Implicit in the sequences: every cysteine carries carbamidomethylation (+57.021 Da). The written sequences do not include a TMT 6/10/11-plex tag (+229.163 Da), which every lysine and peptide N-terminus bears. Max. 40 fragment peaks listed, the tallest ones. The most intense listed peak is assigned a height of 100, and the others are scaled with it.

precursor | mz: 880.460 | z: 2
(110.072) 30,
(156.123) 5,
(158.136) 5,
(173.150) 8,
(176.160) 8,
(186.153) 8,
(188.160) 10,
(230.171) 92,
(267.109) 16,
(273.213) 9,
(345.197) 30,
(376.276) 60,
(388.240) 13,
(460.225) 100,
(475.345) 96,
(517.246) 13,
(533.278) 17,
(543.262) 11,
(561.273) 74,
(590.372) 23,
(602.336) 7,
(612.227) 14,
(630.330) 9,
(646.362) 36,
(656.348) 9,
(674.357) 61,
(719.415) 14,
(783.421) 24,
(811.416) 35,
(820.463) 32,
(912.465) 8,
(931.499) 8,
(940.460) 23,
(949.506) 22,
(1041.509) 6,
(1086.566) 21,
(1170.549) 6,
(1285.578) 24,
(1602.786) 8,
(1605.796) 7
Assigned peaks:
* 376.28 = y1
* 475.35 = y2
* 590.37 = y3
* 719.42 = y4
* 820.46 = y5
* 949.51 = y6
* 1086.57 = y7
* 345.20 = b1
* 460.23 = b2
* 561.27 = b3
* 674.36 = b4
* 811.42 = b5
* 940.46 = b6
* 1041.51 = b7
* 1170.55 = b8
* 1285.58 = b9
* 931.50 = y6-18
* 543.26 = b3-18
* 656.35 = b4-18
* 533.28 = a3
* 646.36 = a4
* 783.42 = a5
* 912.47 = a6
* 267.11 = internal HE
* 110.07 = Imm-H
* 230.17 = cleaved tag
Leading candidate: DDTLHETEDVK (very strong)
Molecular formula: C69[13C]8H124N16[15N]2O28 | Matched intensity: 88% | Bond coverage: 10 of 10 | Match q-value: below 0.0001 | Protein match: Cytochrome b-c1 complex subunit 7 (Uqcrb, Q9D855) | Position in protein: 35-45 | Taxon: Mus musculus | Precursor neutral mass: 1758.905 Da | Residues the ladder does not order: none

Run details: The origin of the sample is Mus musculus. Sample conditions: material: skeletal muscle. Proteins were digested with trypsin. Acquisition instrument: Q Exactive HF.